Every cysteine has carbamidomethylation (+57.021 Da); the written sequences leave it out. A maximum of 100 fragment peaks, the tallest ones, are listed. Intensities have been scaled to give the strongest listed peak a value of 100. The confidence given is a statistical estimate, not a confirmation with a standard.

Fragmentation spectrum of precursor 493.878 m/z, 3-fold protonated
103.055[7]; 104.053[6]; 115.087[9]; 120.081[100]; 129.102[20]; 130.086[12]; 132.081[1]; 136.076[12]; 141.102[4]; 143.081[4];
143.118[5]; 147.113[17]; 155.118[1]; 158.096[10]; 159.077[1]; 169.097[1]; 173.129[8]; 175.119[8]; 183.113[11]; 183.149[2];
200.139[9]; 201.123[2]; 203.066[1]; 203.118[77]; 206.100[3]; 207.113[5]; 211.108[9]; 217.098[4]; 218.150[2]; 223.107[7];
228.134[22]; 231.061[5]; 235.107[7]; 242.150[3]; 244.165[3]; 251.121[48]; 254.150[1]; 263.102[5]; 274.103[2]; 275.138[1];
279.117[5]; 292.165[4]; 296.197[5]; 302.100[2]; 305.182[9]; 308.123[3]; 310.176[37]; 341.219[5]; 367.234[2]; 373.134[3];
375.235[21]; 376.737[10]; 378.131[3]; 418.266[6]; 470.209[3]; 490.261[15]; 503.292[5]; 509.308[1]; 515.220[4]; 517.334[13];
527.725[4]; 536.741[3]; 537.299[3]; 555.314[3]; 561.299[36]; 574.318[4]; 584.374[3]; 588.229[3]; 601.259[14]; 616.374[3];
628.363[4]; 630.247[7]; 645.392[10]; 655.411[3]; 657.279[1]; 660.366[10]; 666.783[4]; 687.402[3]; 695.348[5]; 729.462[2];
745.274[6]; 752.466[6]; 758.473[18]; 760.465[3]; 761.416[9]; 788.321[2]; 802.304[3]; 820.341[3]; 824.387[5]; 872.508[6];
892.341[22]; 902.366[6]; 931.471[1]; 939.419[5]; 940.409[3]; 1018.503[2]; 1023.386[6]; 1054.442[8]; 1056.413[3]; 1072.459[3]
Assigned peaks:
  104.053 Imm-M
  120.081 Imm-F
  129.102 y1-H2O
  130.086 y1-NH3
  136.076 Imm-Y
  147.113 y1
  251.121 a2
  279.117 b2
  292.165 y2-H2O
  310.176 y2
  378.131 internal FDD
  470.209 y7++
  515.220 internal DENR
  527.725 y8++
  601.259 y9++
  666.783 y10++
  695.348 y5
  824.387 y6
  939.419 y7
  1054.442 y8
Best hit: FMFDDENRDYK
Est. probability: 0.99
PTMs: none
Monoisotopic mass: 1478.6136 Da
Share of listed intensity explained: 37%
Backbone bonds with an ion: 8 of 10
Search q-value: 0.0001
Neutral mass: 1478.612 Da
Residues whose order the peaks leave open: N7-D9
Likely also present: LNIQVISAK (2+, m/z 493.31): y2 218.150, b2 228.134, y3 305.182, b3 341.219, y4 418.266, y5 517.334, y6 645.392, y7 758.473

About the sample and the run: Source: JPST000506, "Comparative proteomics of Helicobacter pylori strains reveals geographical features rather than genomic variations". The sample: organism: Helicobacter pylori. Proteolytic enzyme: trypsin.